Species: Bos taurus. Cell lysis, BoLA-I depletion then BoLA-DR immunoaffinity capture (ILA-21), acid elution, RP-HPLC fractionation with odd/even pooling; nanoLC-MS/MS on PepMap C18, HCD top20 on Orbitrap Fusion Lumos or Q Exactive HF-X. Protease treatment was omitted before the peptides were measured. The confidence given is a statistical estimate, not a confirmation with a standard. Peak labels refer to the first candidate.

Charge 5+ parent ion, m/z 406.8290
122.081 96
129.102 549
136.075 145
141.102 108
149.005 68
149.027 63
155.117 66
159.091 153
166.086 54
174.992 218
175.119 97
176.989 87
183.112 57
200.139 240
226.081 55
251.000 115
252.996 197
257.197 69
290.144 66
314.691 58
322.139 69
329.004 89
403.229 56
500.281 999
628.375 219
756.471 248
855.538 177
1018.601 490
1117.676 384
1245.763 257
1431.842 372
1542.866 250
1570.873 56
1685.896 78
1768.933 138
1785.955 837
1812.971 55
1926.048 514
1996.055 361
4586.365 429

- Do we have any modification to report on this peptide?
  No reportable modification.

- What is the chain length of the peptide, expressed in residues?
  Residues: 16.

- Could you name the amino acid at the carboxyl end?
  Residue: arginine (R).

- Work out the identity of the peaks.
    175.119 y1+ +R
  290.144 y2+ +D
  403.229 y3+ +L
  500.281 y4+ +P
  628.375 y5+ +K
  314.691 y5++
  756.471 y6+ +K
  855.538 y7+ +V
  1018.601 y8+ +Y
  1117.676 y9+ +V
  1245.763 y10+ +K
  1431.842 y11+ +W
  1542.866 y12-H2O+
  1785.955 y14-NH3+
  200.139 a2+
  257.197 int KK
  136.075 imm. Y
  159.091 imm. W

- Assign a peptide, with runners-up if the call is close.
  {"NIQNEWKVYVKKPLDR": "99%"}